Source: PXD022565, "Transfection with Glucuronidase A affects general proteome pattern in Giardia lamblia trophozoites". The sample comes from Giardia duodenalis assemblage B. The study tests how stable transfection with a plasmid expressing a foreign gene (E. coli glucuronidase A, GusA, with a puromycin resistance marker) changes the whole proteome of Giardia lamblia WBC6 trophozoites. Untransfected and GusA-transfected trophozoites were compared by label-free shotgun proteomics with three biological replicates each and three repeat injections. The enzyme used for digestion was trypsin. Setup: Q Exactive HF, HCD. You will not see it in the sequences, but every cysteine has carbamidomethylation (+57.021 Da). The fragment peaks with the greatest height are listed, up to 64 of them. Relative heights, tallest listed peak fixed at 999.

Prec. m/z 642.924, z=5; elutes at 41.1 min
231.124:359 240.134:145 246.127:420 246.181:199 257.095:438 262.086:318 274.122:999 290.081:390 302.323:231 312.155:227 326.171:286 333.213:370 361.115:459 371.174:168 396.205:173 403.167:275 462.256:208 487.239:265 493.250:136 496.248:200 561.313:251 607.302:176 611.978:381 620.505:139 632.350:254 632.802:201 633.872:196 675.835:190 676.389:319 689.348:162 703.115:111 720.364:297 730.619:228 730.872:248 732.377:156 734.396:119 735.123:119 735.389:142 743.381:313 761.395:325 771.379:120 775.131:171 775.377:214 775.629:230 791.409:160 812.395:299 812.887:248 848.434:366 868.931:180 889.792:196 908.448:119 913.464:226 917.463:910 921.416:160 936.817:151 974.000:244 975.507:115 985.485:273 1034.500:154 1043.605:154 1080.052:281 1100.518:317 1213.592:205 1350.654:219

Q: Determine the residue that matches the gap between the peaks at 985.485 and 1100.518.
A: A difference of 115.033 is observed; it matches aspartate (D), residue mass 115.027.

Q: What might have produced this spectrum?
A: LCEAALEKHPDIPICIHLDHGDTLESVK (99%)

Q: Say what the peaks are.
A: b2 = 274.122, y16 2+ = 917.463, internal CEA = 361.115, a2 = 246.127, internal CE = 290.081, y16 3+ = 611.978, y3 = 333.213, y8 = 848.434, y6 = 676.389, internal CE-CO = 262.086, y10 = 1100.518, y14 2+ = 812.395, y19 3+ = 720.364, internal PDI = 326.171, y19 2+ = 1080.052, b3 = 403.167, y9 = 985.485, y17 2+ = 974.000, y12 = 1350.654, y4 = 462.256, y11 = 1213.592, b11 2+ = 632.802, y2 = 246.181, y12 2+ = 675.835, y15 2+ = 868.931, y11 2+ = 607.302, y7 2+ = 396.205, internal PIC = 371.174, b12 2+ = 689.348, y7 = 791.409, y13 2+ = 732.377, b9-H2O = 1034.500, y25 3+ = 936.817, y9 2+ = 493.250, y16-H2O 2+ = 908.448, internal PICIHL = 734.396